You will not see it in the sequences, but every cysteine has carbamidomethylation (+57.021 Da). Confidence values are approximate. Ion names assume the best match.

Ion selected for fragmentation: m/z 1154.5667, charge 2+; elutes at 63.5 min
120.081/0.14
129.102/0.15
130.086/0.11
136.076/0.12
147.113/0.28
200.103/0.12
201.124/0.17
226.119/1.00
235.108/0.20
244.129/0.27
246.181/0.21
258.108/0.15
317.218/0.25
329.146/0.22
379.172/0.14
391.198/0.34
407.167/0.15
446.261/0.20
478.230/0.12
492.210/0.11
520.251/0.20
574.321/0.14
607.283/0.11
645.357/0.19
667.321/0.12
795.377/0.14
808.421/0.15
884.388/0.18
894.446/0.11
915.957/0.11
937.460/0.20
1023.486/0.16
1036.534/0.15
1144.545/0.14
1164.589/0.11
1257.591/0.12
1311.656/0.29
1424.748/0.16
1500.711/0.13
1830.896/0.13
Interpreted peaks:
m/z 147.113: y1
m/z 246.181: y2
m/z 317.218: y3
m/z 446.261: y4
m/z 574.321: y5
m/z 645.357: y6
m/z 808.421: y7
m/z 937.460: y8
m/z 1036.534: y9
m/z 1164.589: y10
m/z 1311.656: y11
m/z 1424.748: y12
m/z 1830.896: y16
m/z 915.957: y16^2
m/z 244.129: b2
m/z 391.198: b3
m/z 478.230: b4
m/z 884.388: b8
m/z 1144.545: b10
m/z 1500.711: b13
m/z 129.102: y1-H2O
m/z 130.086: y1-NH3
m/z 226.119: b2-H2O
m/z 200.103: int AQ
m/z 235.108: int FS
m/z 258.108: int QE
m/z 329.146: int AQE
m/z 407.167: int PDGH
m/z 492.210: int EYAQ
m/z 520.251: int PDGHL
m/z 667.321: int PDGHLF
m/z 120.081: imm F
m/z 136.076: imm Y
Possible sequences:
#1 [Carbamyl]-TVFSPDGHLFQVEYAQEAVK | confident
Chemical formula: C105H154N26O33 | Mass error: +0.7 ppm | Matched intensity: 87% | Residues the ladder does not order: T1-V2, P5-H8

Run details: Organism: Homo sapiens. Sample conditions: clinical group: histologically normal; time: adult; material: monocytes; extract: basic reversed-phase peptide fractionation; method: basic reversed-phase fractionation, LTQ Orbitrap Elite; fraction: 26. MS/MS fragmentation: HCD.